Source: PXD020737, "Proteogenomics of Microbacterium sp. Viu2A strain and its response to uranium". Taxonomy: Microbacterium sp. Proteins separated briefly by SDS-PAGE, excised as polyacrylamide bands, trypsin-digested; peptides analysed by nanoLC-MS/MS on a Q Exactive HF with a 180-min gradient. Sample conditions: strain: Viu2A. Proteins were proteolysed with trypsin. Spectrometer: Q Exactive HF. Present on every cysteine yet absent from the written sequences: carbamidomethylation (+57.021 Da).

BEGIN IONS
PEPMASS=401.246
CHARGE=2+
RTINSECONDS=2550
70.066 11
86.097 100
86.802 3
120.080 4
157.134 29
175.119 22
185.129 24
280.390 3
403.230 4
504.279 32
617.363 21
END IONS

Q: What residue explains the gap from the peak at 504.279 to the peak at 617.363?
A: The difference is 113.084, which corresponds to leucine or isoleucine (L/I), residue mass 113.084.

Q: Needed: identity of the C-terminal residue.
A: R, that is, arginine.

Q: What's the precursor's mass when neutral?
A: 800.477 Da, from (m/z − 1.00728) × 2.

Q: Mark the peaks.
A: 86.10: L/I immonium, 504.28: y4, 157.13: a2, 185.13: b2, 175.12: y1, 617.36: y5, 403.23: y3

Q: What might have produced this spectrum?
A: LAITVER
Confidence in the match: 99%

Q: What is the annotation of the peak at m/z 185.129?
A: You are looking at b2 at m/z 185.129, which corresponds to the first 2 residues (LA), charge 1+.